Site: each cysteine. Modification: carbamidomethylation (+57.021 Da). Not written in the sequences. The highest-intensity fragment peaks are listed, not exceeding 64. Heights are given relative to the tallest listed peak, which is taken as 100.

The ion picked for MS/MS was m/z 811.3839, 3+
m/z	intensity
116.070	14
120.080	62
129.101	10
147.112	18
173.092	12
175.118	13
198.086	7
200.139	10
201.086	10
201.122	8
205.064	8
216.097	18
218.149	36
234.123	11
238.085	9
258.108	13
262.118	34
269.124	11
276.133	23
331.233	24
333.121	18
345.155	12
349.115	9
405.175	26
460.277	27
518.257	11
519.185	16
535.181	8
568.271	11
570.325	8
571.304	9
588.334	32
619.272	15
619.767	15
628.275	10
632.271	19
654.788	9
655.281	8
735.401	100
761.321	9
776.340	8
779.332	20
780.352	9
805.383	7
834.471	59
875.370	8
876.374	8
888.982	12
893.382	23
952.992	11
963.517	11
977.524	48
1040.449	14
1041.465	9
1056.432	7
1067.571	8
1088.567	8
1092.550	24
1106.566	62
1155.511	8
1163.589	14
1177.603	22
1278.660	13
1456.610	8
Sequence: M(+15.99)GQGELFNFNTAEE(+14.02)VFQEIAK 65% / M(+15.99)GQGELFNFNTAE(+14.02)EVFQEIAK 25%
Source protein: F420-dependent formate dehydrogenase 1 subunit alpha (fdhA1, Q6LXQ1)
Taxon: Methanococcus maripaludis
Fragment matches, assuming the first:
116.070	14	?
120.080	62	imm(F)
129.101	10	y1-H2O
147.112	18	y1
173.092	12	int. TA
175.118	13	?
198.086	7	int. NT-H2O
200.139	10	y2-H2O
201.086	10	int. AE
201.122	8	y2-NH3
205.064	8	b2
216.097	18	int. NT
218.149	36	y2
234.123	11	int. FN-CO
238.085	9	?
258.108	13	int. QE
262.118	34	int. FN
269.124	11	b3-CH4SO
276.133	23	int. FQ
331.233	24	y3
333.121	18	b3
345.155	12	?
349.115	9	?
405.175	26	int. FQE
460.277	27	y4
518.257	11	int. E(+14.02)VFQ
519.185	16	b5
535.181	8	?
568.271	11	b6-CH4SO
570.325	8	y5-H2O
571.304	9	y5-NH3
588.334	32	y5
619.272	15	?
619.767	15	?
628.275	10	?
632.271	19	b6
654.788	9	?
655.281	8	?
735.401	100	y6
761.321	9	b7-H2O
776.340	8	?
779.332	20	b7
780.352	9	?
805.383	7	prec-H2O+++
834.471	59	y7
875.370	8	b8-H2O
876.374	8	b8-H2O iso1
888.982	12	?
893.382	23	b8
952.992	11	?
963.517	11	?
977.524	48	y8
1040.449	14	b9
1041.465	9	?
1056.432	7	?
1067.571	8	?
1088.567	8	y9-H2O
1092.550	24	?
1106.566	62	y9
1155.511	8	?
1163.589	14	?
1177.603	22	y10
1278.660	13	y11
1456.610	8	?

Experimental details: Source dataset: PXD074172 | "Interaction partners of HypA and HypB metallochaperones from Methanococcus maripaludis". The sample material stems from Methanococcus maripaludis. The study identifies proteins that interact with the nickel metallochaperones HypA and HypB in the methanogen Methanococcus maripaludis. Strep-tagged HypA or HypB was overexpressed in M. maripaludis and affinity purified, and co-purifying proteins were identified by LC-MS/MS. Sample details: material: Strep-Tactin affinity-purified protein complexes. Digested with trypsin. Spectrometer: Orbitrap Fusion Lumos.